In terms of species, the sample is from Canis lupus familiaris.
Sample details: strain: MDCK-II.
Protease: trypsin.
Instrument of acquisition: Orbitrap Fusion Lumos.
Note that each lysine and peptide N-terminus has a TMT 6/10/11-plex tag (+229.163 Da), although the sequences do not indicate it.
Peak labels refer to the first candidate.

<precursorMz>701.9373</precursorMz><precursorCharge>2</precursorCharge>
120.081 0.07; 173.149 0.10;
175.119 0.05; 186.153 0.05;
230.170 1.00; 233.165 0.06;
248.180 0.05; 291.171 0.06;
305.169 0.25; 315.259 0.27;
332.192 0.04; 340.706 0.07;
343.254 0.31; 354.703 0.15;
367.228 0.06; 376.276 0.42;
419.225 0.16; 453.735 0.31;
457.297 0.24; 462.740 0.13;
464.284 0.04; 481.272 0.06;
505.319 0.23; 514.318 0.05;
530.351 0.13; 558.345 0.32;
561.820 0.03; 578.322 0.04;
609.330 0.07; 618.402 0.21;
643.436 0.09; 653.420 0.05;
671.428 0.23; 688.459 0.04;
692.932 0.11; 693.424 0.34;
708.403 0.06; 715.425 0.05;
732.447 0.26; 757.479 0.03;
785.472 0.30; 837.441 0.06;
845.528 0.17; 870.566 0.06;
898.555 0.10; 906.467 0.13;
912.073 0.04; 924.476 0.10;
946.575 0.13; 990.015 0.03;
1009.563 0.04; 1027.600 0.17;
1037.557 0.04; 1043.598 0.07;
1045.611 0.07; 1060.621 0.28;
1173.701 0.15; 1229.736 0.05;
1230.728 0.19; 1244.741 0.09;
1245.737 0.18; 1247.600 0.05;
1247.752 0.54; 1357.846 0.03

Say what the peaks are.
376.276 [y(1)], 505.319 [y(2)], 618.402 [y(3)], 732.447 [y(4)], 845.528 [y(5)], 946.575 [y(6)], 1060.621 [y(7)], 343.254 [b(1)], 457.297 [b(2)], 558.345 [b(3)], 671.428 [b(4)], 785.472 [b(5)], 898.555 [b(6)], 1027.600 [b(7)], 715.425 [y(4)-NH3], 1043.598 [y(7)-NH3], 653.420 [b(4)-H2O], 315.259 [a(1)], 530.351 [a(3)], 643.436 [a(4)], 757.479 [a(5)], 870.566 [a(6)], 692.932 [parent-H2O²⁺], 693.424 [parent-NH3²⁺], 230.170 [intact tag]

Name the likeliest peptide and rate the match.
LNTLNLEK
How sure: near certain

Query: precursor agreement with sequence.
Taking 701.9371 as the calculated m/z, the error equals +0.2 ppm.

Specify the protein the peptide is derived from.
Eukaryotic elongation factor 2 kinase (EEF2K, A0A8C0RMY7), residues 509 to 516.